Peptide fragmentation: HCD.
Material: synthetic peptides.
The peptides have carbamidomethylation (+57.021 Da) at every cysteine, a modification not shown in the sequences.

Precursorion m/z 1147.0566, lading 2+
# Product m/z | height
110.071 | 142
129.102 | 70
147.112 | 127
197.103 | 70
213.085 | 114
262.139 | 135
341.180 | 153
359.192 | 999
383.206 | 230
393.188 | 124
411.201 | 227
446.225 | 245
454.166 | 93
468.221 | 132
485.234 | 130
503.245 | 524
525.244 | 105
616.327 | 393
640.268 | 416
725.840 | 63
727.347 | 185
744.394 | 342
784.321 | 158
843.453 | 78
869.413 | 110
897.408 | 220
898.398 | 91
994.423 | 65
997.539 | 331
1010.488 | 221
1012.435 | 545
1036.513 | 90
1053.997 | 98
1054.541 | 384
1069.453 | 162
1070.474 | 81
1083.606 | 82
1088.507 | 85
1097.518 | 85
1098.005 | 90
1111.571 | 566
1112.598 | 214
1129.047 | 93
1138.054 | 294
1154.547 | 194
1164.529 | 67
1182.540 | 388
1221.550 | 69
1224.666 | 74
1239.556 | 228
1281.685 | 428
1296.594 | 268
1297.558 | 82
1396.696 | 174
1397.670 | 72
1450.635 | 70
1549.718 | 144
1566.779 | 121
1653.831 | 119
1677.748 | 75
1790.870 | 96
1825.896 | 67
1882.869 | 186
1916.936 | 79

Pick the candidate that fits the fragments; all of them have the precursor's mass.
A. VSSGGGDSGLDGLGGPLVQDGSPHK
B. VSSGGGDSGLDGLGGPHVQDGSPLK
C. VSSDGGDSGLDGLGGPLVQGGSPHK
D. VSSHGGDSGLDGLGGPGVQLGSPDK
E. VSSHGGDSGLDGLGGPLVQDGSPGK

Choice D, VSSHGGDSGLDGLGGPGVQLGSPDK. b and y ion matches: 5 for A, 10 for B, 5 for C, 34 for D and 23 for E.

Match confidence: almost certain
Matched peaks:
359.192  y3
1111.571  y12
1012.435  b11
503.245  y5
1281.685  y14
640.268  b7
616.327  y6
1182.540  b13
1054.541  y11
744.394  y7
997.539  y10
1138.054  precursor-H2O²⁺
1296.594  b15
446.225  y4
383.206  a4
1239.556  b14
411.201  b4
1010.488  y22²⁺
897.408  b10
1154.547  a13
1396.696  y15
1069.453  b12
784.321  b9
341.180  y3-H2O
1549.718  b18
110.071  imm(H)
262.139  y2
468.221  b5
485.234  y5-H2O
147.112  y1
393.188  b4-H2O
1653.831  y18
213.085  internal PD
869.413  a10
525.244  b6
1053.997  y23²⁺
1790.870  b20
1097.518  y24²⁺
1088.507  y24-H2O²⁺
1916.936  b22-H2O
843.453  y8
1224.666  y13
1450.635  b17
129.102  y1-H2O
1221.550  b14-H2O
1164.529  b13-H2O
1825.896  y20
994.423  b11-H2O
725.840  b17²⁺